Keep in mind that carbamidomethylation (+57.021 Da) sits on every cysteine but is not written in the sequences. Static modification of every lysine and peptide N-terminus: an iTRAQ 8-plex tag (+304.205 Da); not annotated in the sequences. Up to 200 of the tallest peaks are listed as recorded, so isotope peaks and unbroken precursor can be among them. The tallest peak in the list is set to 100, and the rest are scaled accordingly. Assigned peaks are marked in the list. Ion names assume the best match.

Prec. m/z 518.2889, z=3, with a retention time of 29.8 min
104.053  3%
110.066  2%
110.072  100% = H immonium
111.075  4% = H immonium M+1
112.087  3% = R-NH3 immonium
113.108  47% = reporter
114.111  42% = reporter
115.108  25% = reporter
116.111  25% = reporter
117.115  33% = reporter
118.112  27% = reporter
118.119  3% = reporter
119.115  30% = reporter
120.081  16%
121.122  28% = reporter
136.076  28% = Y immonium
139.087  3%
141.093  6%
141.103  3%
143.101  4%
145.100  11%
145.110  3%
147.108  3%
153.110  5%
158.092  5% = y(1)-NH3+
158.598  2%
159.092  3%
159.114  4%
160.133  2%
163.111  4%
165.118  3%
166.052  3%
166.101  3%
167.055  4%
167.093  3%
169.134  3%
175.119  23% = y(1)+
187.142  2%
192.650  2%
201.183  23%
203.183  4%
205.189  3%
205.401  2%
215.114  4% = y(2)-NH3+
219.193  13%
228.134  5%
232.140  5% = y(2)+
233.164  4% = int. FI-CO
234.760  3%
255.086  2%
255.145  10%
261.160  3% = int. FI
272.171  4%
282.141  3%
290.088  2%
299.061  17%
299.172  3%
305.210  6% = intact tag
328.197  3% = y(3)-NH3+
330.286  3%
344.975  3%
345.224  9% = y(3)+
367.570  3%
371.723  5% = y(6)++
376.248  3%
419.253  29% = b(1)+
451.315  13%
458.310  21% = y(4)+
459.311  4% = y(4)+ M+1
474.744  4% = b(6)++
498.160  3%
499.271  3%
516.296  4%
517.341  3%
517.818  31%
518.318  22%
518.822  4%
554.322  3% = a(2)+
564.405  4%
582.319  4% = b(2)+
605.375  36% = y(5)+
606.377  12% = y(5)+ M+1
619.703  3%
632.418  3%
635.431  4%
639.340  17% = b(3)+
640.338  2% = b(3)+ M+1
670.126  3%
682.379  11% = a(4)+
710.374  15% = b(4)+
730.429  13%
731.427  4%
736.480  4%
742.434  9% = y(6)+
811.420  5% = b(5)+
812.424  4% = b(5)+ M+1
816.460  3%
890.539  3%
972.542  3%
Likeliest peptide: NYGATHFIIGR - 0.99
PTMs: only the fixed ones; Elemental formula: C64[13C]7H109N20[15N]O18; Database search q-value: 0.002; Residues whose order the peaks leave open: none

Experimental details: Species of origin: Prorocentrum donghaiense. Trizol protein extraction, reduction/alkylation, trypsin digestion, C18 desalting, iTRAQ 8-plex labelling, high-pH reversed-phase fractionation, nano-LC-MS/MS on a Q Exactive. Experimental condition: material: cells; medium: K medium in filtered seawater (30 psu); itraq mix: 19, 22, 25 and 28 °C, two biological replicates each. Protease: trypsin. Instrument: Q Exactive; fragmentation: HCD.